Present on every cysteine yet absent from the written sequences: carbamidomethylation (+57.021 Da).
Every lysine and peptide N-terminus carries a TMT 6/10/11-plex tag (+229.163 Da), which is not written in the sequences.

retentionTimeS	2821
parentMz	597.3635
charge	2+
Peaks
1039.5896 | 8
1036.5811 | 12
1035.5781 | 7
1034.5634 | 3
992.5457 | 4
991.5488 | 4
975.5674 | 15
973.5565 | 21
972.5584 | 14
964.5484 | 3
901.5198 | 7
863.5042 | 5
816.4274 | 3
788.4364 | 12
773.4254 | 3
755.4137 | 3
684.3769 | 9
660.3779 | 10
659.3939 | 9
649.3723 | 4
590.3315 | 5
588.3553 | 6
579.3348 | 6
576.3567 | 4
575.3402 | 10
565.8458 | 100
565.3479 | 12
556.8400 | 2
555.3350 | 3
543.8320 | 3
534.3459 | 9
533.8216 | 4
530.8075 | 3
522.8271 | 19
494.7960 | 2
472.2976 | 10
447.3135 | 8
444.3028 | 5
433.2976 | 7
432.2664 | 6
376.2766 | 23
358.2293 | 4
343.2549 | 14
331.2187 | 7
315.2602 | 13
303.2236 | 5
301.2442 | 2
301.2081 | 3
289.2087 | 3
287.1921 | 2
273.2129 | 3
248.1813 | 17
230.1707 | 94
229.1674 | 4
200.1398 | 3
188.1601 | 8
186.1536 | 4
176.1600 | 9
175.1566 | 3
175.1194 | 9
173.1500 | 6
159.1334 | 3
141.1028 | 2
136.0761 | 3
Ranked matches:
1) TTLDTGK	probable, 90%
Chemical formula: C46[13C]8H94N10[15N]2O17; Calculated mass: 1192.7069 Da; Precursor error: +4.6 ppm; Share of listed intensity explained: 28%; Backbone bonds with an ion: 6 of 6; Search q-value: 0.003; Organism: Mus musculus; Order taken from the database: none
Assigned peaks:
376.2766 y1 +K
433.2976 y2 +G
534.3459 y3 +T
649.3723 y4 +D
863.5042 y6 +TL
331.2187 b1 +T
432.2664 b2 +T
660.3779 b4 +LD
303.2236 a1
588.3553 parent-H2O²⁺
230.1707 intact tag

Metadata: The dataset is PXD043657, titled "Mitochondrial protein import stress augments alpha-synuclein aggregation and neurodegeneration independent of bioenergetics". The sample analysed here came from Mus musculus. Peptides were produced with trypsin as the protease. Spectra were acquired on Orbitrap Fusion Lumos.